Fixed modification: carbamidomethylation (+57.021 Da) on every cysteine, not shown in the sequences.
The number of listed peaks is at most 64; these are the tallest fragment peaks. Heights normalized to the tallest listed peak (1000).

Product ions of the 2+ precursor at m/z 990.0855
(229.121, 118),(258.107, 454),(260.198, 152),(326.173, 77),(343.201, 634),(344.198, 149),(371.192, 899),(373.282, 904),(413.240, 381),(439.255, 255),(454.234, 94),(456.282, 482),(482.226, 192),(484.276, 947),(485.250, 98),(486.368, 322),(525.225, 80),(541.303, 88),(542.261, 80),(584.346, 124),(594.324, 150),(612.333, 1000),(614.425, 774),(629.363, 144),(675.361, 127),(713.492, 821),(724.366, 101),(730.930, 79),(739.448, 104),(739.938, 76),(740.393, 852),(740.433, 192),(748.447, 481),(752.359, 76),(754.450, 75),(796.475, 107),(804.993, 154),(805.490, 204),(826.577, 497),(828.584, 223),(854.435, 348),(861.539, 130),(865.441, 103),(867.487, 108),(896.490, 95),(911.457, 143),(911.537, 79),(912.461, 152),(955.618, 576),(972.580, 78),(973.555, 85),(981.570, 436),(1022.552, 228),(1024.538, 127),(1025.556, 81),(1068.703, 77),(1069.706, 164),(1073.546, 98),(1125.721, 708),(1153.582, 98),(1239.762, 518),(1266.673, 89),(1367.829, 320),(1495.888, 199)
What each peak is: [(260.20, "y2"), (373.28, "y3"), (486.37, "y4"), (614.43, "y5"), (713.49, "y6"), (826.58, "y7"), (955.62, "y8"), (1068.70, "y9"), (1125.72, "y10"), (1239.76, "y11"), (1367.83, "y12"), (1495.89, "y13"), (748.45, "y13²⁺"), (804.99, "y14²⁺"), (861.54, "y15²⁺"), (258.11, "b3"), (371.19, "b4"), (484.28, "b5"), (612.33, "b6"), (740.39, "b7"), (854.44, "b8"), (911.46, "b9"), (1024.54, "b10"), (1153.58, "b11"), (1266.67, "b12"), (739.45, "y13-H2O²⁺"), (739.94, "y13-NH3²⁺"), (796.48, "y14-NH3²⁺"), (594.32, "b6-H2O"), (456.28, "a5"), (981.57, "parent-NH3²⁺"), (413.24, "internal-ADLL"), (805.49, "y14²⁺ M+1"), (912.46, "b9 M+1")]
Suggested sequence: AADLLQQNGLEIVQILLK, 0.99
Formula: C89H155N23O27 | Stretches of unproven order: A1-D3, L17-K18

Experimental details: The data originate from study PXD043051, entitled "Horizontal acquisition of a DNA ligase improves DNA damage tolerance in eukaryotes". The specimen is from Adineta vaga. Sample details: material: whole animal soluble protein extract. Proteins were digested with trypsin. Acquired on timsTOF Pro.